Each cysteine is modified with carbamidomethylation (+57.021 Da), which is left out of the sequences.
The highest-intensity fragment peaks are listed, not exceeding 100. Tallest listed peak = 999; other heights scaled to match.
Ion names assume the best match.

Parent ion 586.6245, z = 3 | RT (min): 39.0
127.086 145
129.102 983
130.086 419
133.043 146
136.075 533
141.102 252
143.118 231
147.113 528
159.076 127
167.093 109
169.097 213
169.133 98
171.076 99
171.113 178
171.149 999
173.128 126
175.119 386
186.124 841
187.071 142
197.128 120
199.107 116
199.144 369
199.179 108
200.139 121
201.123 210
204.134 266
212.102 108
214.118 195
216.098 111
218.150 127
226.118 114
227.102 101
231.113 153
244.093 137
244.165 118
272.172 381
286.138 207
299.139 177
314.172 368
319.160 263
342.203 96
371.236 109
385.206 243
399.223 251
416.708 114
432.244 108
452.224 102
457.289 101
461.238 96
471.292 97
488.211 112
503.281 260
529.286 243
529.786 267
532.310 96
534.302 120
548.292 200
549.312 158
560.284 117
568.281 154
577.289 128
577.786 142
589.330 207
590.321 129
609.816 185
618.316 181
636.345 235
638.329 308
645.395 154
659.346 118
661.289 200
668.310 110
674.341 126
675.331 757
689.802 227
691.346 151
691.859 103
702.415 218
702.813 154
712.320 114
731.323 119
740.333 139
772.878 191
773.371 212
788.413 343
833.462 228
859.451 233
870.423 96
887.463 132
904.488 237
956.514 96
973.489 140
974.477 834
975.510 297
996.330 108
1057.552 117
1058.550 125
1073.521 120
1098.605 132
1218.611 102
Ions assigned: 186.124 (y3++), 136.075 (imm Y), 175.119 (y1), 272.172 (y2), 833.462 (y7), 214.118 (b2), 772.878 (y13++), 609.816 (y11++), 691.346 (y12++), 887.463 (y8-NH3), 534.302 (y4), 371.236 (y3), 1218.611 (y11)
Leading candidate: NVYYNEAAGNKYVPR
Est. probability: 0.99
Mods: none
Explained intensity: 17%
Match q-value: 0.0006
Source protein: Tubulin beta-2A chain (TUBB2A, Q13885)
Protein positions: 48-62
Precursor neutral mass: 1756.852 Da

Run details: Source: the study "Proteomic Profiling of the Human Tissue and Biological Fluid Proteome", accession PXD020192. Taxonomy: Homo sapiens. Sample conditions: material: medulla oblongata; clinical group: normal. For digestion, trypsin was used. MS2 spectra: HCD, acquired on Q Exactive HF.